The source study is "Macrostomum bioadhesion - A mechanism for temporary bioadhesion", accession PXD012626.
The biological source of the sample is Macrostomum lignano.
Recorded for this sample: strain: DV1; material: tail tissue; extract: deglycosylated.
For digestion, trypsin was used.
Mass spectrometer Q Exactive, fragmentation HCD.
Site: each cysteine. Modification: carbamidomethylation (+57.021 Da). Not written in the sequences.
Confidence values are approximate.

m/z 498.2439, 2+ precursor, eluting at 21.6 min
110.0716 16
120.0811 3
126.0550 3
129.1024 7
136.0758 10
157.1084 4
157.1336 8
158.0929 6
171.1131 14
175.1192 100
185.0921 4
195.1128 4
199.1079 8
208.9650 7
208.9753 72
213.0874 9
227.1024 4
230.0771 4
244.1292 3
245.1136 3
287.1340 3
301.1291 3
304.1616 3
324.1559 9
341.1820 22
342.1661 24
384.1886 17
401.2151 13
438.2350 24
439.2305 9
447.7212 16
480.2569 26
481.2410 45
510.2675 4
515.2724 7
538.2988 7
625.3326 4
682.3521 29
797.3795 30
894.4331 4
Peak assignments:
- 175.1192: y1
- 439.2305: y3
- 538.2988: y4
- 625.3326: y5
- 682.3521: y6
- 797.3795: y7
- 894.4331: y8
- 447.7212: y8++
- 199.1079: b2
- 157.1084: y1-H2O
- 158.0929: y1-NH3
- 304.1616: y5-H2O++
- 171.1131: a2
- 185.0921: int(PD-CO)
- 213.0874: int(PD)
- 244.1292: int(GSV)
- 136.0758: Imm-Y
Best candidate: TPDGSVYTR [secure]
Modifications: none | Precursor error: +1.3 ppm | Intensity explained: 44% | Backbone bonds with an ion: 7 of 8 | Source protein: Uncharacterized protein (BOX15_Mlig007915g1, A0A267H0X7) | Protein's organism: Macrostomum lignano | Order not fixed by the main ion series: Y7-T8